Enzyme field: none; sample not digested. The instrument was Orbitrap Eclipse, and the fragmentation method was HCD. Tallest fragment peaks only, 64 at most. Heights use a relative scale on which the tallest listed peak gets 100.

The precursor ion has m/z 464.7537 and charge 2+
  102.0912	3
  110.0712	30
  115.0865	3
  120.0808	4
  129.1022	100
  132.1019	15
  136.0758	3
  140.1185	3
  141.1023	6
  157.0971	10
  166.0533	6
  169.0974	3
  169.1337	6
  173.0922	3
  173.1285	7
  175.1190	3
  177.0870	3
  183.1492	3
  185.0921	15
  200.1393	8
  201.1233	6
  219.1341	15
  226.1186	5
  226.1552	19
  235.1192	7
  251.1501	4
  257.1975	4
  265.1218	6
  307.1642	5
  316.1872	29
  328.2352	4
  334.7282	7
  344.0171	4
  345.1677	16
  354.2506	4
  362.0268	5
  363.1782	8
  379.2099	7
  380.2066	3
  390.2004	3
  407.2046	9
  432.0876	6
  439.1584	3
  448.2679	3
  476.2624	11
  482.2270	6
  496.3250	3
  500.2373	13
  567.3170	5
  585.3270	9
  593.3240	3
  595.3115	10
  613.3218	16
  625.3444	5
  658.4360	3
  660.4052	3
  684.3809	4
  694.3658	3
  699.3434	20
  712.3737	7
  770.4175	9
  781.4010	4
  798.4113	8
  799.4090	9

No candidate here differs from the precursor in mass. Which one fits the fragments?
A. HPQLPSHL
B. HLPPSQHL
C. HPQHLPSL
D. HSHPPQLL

Option C. Matched fragment ions of the b and y series: 4 for A, 2 for B, 8 for C and 1 for D.

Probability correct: 0.95
Assigned peaks: 132.1019: y1+; 219.1341: y2+; 316.1872: y3+; 235.1192: b2+; 363.1782: b3+; 500.2373: b4+; 613.3218: b5+; 307.1642: b5++; 201.1233: y2-H2O+; 345.1677: b3-H2O+; 482.2270: b4-H2O+; 595.3115: b5-H2O+; 390.2004: b7-H2O++; 585.3270: a5+; 379.2099: int(QHL); 476.2624: int(PQHL); 110.0712: immonium H